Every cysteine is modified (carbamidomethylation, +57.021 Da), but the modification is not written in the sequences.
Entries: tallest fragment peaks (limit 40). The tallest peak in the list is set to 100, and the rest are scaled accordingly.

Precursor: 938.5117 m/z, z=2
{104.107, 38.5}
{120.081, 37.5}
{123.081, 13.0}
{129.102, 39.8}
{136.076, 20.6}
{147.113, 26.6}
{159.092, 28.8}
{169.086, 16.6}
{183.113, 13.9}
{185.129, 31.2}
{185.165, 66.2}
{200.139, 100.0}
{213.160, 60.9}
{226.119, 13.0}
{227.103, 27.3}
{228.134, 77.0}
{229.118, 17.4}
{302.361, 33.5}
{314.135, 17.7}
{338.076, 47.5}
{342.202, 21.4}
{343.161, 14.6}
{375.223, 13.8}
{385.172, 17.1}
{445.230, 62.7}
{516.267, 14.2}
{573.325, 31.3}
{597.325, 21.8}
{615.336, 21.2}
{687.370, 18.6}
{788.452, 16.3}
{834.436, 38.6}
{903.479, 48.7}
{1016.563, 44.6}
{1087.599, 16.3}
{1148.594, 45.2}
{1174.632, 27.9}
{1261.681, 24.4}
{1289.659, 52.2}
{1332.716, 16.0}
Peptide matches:
- IVETTALSNIFNKPESL [50%]
- IVETTALSNIFNKPESI [50%]
The I/L forms fit the peaks equally well.
Marked peaks (top candidate): 445.230 (y4), 573.325 (y5 +K), 687.370 (y6 +N), 834.436 (y7 +F), 1148.594 (y10 +SNI), 1261.681 (y11 +L), 1332.716 (y12 +A), 213.160 (b2 +IV), 342.202 (b3 +E), 615.336 (b6 +TTA), 597.325 (b6-H2O), 185.165 (a2), 314.135 (int PES), 120.081 (imm F)

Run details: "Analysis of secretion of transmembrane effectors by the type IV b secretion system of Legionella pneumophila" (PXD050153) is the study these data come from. Species of origin: Legionella pneumophila. Digestion of the proteins employed trypsin. MS/MS on Q Exactive, fragmentation by HCD.